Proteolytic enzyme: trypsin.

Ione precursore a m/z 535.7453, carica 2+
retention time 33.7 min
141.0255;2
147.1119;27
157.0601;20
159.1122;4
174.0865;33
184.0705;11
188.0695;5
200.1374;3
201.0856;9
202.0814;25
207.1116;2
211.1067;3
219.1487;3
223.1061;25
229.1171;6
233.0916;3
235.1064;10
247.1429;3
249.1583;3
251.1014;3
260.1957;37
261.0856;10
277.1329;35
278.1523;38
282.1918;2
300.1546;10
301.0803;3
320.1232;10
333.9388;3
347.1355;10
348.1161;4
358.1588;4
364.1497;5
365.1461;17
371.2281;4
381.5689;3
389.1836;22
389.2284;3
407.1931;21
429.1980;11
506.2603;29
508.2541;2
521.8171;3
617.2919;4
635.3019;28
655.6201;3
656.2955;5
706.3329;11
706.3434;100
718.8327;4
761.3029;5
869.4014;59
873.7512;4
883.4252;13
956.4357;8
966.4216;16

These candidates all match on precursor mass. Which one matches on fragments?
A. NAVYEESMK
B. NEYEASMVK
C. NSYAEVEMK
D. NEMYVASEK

Selected: C, NSYAEVEMK. In terms of matched b and y ions, the counts are 3 for A, 2 for B, 10 for C and 2 for D.

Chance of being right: 0.99
Fragment assignments: y1 = 147.1119, a2 = 174.0865, b2-H2O = 184.0705, int. AE = 201.0856, b2 = 202.0814, int. YA-CO = 207.1116, int. EV-H2O = 211.1067, int. SY-CO = 223.1061, int. EV = 229.1171, int. SY-H2O = 233.0916, int. YA = 235.1064, int. SY = 251.1014, y2 = 278.1523, int. AEV = 300.1546, b3-H2O = 347.1355, b3-NH3 = 348.1161, int. EVE = 358.1588, int. YAE = 364.1497, b3 = 365.1461, y3-H2O = 389.1836, y3 = 407.1931, int. AEVE = 429.1980, y4 = 506.2603, y5-H2O = 617.2919, y5 = 635.3019, y6 = 706.3434, y7 = 869.4014, y8 = 956.4357